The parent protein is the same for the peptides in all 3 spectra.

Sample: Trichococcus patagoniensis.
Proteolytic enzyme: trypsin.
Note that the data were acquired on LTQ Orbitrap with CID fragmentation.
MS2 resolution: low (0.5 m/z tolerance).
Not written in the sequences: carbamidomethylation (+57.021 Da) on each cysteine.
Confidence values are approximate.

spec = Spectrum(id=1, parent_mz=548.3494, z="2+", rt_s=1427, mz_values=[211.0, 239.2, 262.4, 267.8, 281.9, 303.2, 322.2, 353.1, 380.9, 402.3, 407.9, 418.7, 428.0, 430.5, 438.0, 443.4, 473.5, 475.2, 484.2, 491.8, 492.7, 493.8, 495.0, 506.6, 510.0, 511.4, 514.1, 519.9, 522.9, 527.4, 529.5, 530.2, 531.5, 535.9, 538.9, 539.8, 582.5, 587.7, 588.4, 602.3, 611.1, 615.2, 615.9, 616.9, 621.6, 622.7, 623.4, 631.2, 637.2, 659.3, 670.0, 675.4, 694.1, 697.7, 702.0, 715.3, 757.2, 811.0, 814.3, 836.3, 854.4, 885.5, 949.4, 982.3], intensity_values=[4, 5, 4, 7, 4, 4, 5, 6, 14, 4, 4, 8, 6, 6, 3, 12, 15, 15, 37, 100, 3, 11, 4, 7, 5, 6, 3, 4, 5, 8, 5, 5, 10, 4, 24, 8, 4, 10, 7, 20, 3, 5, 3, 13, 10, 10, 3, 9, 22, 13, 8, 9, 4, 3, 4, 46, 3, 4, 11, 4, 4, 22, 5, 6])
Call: IPAVIEAVRK
Estimated confidence: 0.99
Assignments:
mz,ion
211.0,b2
303.2,y2
402.3,y3
443.4,y8 2+
491.8,y9 2+
602.3,y5
623.4,b6
715.3,y6
814.3,y7
885.5,y8
949.4,b9

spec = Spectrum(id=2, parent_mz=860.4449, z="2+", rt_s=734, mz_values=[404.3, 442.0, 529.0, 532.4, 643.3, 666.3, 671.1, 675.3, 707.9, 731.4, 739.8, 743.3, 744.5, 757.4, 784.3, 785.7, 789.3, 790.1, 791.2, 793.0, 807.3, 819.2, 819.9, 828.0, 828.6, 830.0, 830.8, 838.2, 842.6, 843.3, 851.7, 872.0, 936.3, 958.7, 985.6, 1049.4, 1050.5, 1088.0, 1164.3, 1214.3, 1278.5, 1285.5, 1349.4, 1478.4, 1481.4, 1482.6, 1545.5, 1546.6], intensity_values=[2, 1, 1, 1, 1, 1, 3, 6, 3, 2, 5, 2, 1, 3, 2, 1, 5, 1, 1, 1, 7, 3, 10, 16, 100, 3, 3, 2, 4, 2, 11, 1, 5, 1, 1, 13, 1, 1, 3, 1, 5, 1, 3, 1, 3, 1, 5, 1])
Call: AAVEANDLEQM[+15.9949]KTKR
Estimated confidence: 0.99
Assignments:
mz,ion
442.0,b5
671.1,b7
675.3,y11 2+
739.8,y12 2+
807.3,y6
936.3,y7
1049.4,y8
1050.5,y8 isotope
1164.3,y9
1278.5,y10
1349.4,y11
1545.5,b14
1546.6,b14 isotope

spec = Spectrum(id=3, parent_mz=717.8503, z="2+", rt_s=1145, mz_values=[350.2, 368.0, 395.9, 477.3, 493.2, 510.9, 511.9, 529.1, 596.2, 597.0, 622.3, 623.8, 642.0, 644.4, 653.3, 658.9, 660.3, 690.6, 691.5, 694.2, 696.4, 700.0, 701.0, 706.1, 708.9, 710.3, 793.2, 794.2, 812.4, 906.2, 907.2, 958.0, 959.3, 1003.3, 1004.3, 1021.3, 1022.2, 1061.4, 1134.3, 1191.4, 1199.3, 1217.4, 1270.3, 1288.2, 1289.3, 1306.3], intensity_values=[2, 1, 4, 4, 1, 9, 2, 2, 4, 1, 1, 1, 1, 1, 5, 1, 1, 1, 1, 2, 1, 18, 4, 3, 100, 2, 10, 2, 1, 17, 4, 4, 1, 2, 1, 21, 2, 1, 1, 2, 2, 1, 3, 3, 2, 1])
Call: ENGIDLSNDKMAK
Estimated confidence: 0.99
Assignments:
mz,ion
395.9,b4-H2O
477.3,y4
510.9,b5-H2O
596.2,y11 2+
653.3,y12 2+
706.1,y6
708.9,p-H2O 2+
793.2,y7
794.2,y7 isotope
906.2,y8
907.2,y8 isotope
958.0,b9
1003.3,y9-H2O
1021.3,y9
1022.2,y9 isotope
1191.4,y11
1199.3,b11-H2O
1270.3,b12-H2O

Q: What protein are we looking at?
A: Chaperone protein DnaK (dnaK, A0A2T5ILN3).

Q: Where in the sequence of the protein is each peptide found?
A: ENGIDLSNDKMAK (218-230), IPAVIEAVRK (317-326), AAVEANDLEQMKTKR (545-559).

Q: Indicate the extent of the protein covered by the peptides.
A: Of the 606 residues in the protein, the peptides cover 38, or 6%.